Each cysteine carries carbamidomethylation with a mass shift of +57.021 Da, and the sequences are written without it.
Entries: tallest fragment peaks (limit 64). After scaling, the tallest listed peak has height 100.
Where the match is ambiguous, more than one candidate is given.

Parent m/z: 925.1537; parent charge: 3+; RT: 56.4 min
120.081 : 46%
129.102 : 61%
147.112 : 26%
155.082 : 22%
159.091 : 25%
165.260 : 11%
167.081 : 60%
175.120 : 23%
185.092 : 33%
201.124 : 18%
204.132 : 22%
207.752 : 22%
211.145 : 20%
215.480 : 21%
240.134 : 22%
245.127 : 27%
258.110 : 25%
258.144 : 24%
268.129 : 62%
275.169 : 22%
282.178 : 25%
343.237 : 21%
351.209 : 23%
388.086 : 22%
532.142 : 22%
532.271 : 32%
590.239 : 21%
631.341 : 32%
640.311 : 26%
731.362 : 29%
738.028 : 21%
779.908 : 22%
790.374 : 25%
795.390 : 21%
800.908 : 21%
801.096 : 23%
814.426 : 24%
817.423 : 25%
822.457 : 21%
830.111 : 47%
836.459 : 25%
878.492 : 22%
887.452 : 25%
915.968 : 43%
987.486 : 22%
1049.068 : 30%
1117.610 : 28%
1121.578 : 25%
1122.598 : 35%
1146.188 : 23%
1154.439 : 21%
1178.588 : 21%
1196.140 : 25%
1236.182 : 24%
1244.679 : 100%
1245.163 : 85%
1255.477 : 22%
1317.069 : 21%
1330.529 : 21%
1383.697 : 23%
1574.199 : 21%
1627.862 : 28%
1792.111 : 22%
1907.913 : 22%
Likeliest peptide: PSTPFFDLLQHRYLQLWVQEQK, 0.99
Modified residues: none | Chemical formula: C131H193N33O34 | Error: +0.2 ppm | Cleavages seen: 11 of 21 | Precursor neutral mass: 2772.439 Da | Order not fixed by the main ion series: P1-S2, D7-Q10, H11-L16, Q19-E20
Identified fragments: {"imm F": 120.08, "y1-H2O": 129.10, "y1": 147.11, "imm W": 159.09, "b2-H2O": 167.08, "b2": 185.09, "a3": 258.14, "b3-H2O": 268.13, "y2": 275.17, "y4": 532.27, "y5": 631.34, "y12++": 814.43, "y6": 817.42, "y19+++": 830.11, "y16++": 1049.07, "b18++": 1121.58, "y17++": 1122.60, "y18++": 1196.14, "y19++": 1244.68, "y12": 1627.86}

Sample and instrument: Fragmentation method: HCD. Origin: chemical peptide synthesis.